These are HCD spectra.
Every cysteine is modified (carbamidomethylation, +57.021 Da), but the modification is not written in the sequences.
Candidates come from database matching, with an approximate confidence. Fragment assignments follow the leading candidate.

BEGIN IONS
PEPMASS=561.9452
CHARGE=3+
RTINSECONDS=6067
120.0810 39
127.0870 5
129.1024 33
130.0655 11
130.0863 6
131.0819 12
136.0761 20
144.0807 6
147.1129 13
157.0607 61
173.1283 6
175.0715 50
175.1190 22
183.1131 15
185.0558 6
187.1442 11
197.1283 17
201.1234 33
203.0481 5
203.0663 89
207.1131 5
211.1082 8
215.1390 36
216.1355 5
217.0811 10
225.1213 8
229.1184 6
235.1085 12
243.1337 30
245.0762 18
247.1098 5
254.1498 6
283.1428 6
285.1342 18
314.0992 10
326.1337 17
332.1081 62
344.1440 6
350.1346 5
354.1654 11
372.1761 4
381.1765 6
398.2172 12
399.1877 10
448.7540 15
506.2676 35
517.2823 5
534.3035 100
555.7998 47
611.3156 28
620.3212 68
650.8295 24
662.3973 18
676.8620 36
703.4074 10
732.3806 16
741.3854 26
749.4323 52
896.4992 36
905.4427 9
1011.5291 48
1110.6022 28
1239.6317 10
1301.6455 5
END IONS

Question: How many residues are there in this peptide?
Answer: The peptide is 14 residues long.

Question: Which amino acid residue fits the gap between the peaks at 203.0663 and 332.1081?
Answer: Gap 129.0418: glutamate (E), residue mass 129.0426.

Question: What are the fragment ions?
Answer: 175.1190 (y1); 534.3035 (y4); 662.3973 (y5); 749.4323 (y6); 896.4992 (y7); 448.7540 (y7^2); 1011.5291 (y8); 506.2676 (y8^2); 1110.6022 (y9); 555.7998 (y9^2); 1239.6317 (y10); 620.3212 (y10^2); 676.8620 (y11^2); 741.3854 (y12^2); 203.0663 (b2); 332.1081 (b3); 517.2823 (y4-17); 611.3156 (y10-18^2); 732.3806 (y12-18^2); 185.0558 (b2-18); 314.0992 (b3-18); 175.0715 (a2); 201.1234 (int EV-28); 207.1131 (int FS-28); 211.1082 (int EV-18); 215.1390 (int EI-28); 216.1355 (int SK); 217.0811 (int DE-28); 225.1213 (int EI-18); 229.1184 (int EV); 235.1085 (int FS); 243.1337 (int EI); 245.0762 (int DE); 326.1337 (int EVD-18); 344.1440 (int EVD); 350.1346 (int DFS); 354.1654 (int EIE-18); 372.1761 (int EIE); 120.0810 (immonium F); 136.0761 (immonium Y)

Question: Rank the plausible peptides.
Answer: SDEIEVDFSKPYVR [99%]

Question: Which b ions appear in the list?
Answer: b2 and b3.

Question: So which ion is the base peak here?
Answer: What appears at m/z 534.3035 is y4, namely the last 4 residues (PYVR), charge 1+.

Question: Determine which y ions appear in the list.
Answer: y1, y4, y5, y6, y7, y8, y9, y10, y11 and y12.